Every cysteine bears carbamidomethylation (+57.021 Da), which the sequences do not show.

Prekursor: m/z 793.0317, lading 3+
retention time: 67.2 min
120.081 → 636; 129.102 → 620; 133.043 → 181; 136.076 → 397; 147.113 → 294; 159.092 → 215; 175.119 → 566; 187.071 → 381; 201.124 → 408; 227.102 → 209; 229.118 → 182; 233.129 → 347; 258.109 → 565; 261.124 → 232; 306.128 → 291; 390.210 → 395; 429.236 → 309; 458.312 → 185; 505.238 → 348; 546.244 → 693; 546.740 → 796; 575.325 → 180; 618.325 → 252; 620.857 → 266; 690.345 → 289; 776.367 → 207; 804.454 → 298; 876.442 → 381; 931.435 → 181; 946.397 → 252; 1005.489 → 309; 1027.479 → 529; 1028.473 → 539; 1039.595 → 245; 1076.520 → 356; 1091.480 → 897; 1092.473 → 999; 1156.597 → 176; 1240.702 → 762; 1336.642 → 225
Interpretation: GEALTEETDVQLPDNM[Oxidation]IDGSAR
Probability: 0.90
Competing matches: none
Modifications: oxidation on M16 | Formula: C96H157N27O41S | Matched intensity: 31% | Cleavages seen: 8 of 21
Annotated peaks: 175.12 y1, 187.07 b2, 258.11 b3, 390.21 y4, 505.24 y5, 546.24 y10²⁺, 618.33 y6, 946.40 b9, 1027.48 y10-CH4SO, 1091.48 y10
Further peaks fit a co-eluting peptide: VEQLKQELAPYAESVDSEALR (3+), giving 229.12 b2, 690.35 y6, 876.44 y8, 1005.49 y9, 1076.52 y10, 1336.64 y12

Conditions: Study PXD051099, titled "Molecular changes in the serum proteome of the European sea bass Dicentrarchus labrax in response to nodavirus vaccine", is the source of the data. The sample originates from Dicentrarchus labrax. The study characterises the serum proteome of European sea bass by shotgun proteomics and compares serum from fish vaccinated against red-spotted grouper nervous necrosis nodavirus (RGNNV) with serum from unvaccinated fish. Serum proteins run briefly into SDS-PAGE, excised as a single band, trypsin digested; peptides separated by reverse-phase nanoLC (Vanquish Neo) and analysed label-free on an Orbitrap Exploris 480. The sample: material: blood serum. Peptides were produced with trypsin as the protease. Which instrument? Orbitrap Exploris 480.